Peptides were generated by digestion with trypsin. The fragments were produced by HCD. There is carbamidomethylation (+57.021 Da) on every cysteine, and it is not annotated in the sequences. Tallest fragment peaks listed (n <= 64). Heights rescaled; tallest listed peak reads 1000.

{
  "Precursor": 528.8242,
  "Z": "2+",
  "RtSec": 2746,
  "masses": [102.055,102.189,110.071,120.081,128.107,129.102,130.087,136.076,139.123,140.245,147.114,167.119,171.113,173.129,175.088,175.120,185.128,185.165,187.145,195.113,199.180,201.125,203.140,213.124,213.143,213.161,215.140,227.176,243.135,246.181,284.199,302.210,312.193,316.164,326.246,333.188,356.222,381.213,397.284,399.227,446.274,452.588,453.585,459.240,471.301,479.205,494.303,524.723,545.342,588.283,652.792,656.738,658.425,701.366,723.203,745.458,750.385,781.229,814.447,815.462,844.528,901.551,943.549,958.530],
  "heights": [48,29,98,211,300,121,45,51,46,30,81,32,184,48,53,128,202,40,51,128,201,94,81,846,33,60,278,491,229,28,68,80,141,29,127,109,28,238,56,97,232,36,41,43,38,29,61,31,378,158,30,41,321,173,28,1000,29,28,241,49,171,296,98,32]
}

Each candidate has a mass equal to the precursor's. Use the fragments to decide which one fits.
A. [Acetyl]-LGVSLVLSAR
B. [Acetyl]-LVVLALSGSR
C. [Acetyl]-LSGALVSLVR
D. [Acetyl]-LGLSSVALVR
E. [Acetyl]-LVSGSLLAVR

Answer: A
b and y ions matched in the spectrum: 11 for A, 2 for B, 3 for C, 4 for D and 4 for E.

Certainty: 0.99
Fragment annotation: 128.107 (a_1+), 173.129 (internal SL-CO), 175.120 (y_1+), 185.128 (a_2+), 185.165 (internal LV-CO), 195.113 (b_2-H2O+), 201.125 (internal SL), 213.124 (b_2+), 213.161 (internal LV), 284.199 (a_3+), 312.193 (b_3+), 316.164 (y_3-NH3+), 326.246 (internal LVL), 333.188 (y_3+), 381.213 (b_4-H2O+), 399.227 (b_4+), 446.274 (y_4+), 494.303 (b_5-H2O+), 545.342 (y_5+), 658.425 (y_6+), 745.458 (y_7+), 844.528 (y_8+), 901.551 (y_9+)